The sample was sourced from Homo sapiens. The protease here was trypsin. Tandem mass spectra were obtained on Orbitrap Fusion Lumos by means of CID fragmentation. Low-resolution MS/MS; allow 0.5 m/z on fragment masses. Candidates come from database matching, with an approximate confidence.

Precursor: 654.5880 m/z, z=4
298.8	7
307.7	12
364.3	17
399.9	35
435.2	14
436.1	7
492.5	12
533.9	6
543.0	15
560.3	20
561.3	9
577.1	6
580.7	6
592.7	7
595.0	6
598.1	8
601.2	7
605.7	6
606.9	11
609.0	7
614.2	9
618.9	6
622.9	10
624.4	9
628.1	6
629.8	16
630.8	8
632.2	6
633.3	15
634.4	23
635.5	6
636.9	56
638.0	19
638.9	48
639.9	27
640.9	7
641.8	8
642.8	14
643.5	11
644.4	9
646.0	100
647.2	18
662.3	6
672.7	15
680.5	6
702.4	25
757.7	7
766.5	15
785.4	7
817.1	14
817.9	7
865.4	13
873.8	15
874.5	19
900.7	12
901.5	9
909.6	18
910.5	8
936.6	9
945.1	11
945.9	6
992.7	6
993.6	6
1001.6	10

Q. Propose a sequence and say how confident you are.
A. (+304.21)-HTALAANTQSQQNM(+15.99)HTTTLAR (0.98)

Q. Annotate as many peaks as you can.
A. 662.3 = y6 | 595.0 = y10²⁺ | 702.4 = y12²⁺ | 766.5 = y13²⁺ | 817.1 = y14²⁺ | 873.8 = y15²⁺ | 909.6 = y16²⁺ | 945.1 = y17²⁺ | 1001.6 = y18²⁺ | 614.2 = b3 | 307.7 = b3²⁺ | 364.3 = b4²⁺ | 399.9 = b5²⁺ | 435.2 = b6²⁺ | 492.5 = b7²⁺ | 543.0 = b8²⁺ | 606.9 = b9²⁺ or y16³⁺

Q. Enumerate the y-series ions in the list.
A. y6, y10, y12, y13, y14, y15, y16, y17 and y18.

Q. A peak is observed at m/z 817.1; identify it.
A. The peak at m/z 817.1 comes from y14²⁺, that is, the last 14 residues (TQSQQNMHTTTLAR), charge 2+.

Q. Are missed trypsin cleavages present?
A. The peptide contains none.

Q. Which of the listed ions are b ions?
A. b3, b4, b5, b6, b7 and b8.